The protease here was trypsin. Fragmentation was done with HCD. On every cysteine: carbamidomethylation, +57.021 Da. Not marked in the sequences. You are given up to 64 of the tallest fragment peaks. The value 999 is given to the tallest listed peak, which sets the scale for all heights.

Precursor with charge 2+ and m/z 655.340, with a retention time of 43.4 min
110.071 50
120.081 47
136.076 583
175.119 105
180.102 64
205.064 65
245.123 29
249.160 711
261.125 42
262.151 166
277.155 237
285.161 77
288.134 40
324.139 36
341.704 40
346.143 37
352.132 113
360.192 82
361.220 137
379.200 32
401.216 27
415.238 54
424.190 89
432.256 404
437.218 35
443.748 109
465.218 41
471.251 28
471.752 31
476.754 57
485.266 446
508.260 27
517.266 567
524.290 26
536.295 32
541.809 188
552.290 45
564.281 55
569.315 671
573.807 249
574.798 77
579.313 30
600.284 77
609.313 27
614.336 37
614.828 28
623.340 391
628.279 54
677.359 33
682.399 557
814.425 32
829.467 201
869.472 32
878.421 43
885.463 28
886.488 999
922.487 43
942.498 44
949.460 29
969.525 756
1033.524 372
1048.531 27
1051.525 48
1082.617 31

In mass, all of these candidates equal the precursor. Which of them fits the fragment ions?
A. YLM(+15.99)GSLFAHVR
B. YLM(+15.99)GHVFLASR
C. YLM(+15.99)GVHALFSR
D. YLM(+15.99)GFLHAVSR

D
Ion types: b and y; matched: 10 for A, 12 for B, 12 for C and 21 for D.

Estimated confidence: very strong
Explained peaks: 110.071 [immonium H], 120.081 [immonium F], 136.076 [immonium Y], 175.119 [y(1)], 205.064 [int. M(+15.99)G], 245.123 [y(2)-NH3], 249.160 [a(2)], 261.125 [int. LM(+15.99)], 262.151 [y(2)], 277.155 [b(2)], 285.161 [y(5) 2+], 341.704 [y(6) 2+], 352.132 [int. M(+15.99)GF], 360.192 [b(3)-CH4SO], 361.220 [y(3)], 415.238 [y(7) 2+], 424.190 [b(3)], 432.256 [y(4)], 443.748 [y(8) 2+], 465.218 [int. LM(+15.99)GF], 485.266 [y(9)-CH4SO 2+], 508.260 [y(9)-H2O 2+], 517.266 [y(9) 2+], 541.809 [y(10)-CH4SO 2+], 552.290 [y(5)-NH3], 564.281 [b(5)-CH4SO], 569.315 [y(5)], 573.807 [y(10) 2+], 600.284 [a(5)], 623.340 [parent-CH4SO 2+], 628.279 [b(5)], 682.399 [y(6)], 814.425 [b(7)-CH4SO], 829.467 [y(7)], 878.421 [b(7)], 885.463 [b(8)-CH4SO], 886.488 [y(8)], 949.460 [b(8)], 969.525 [y(9)-CH4SO], 1033.524 [y(9)], 1048.531 [b(9)], 1082.617 [y(10)-CH4SO]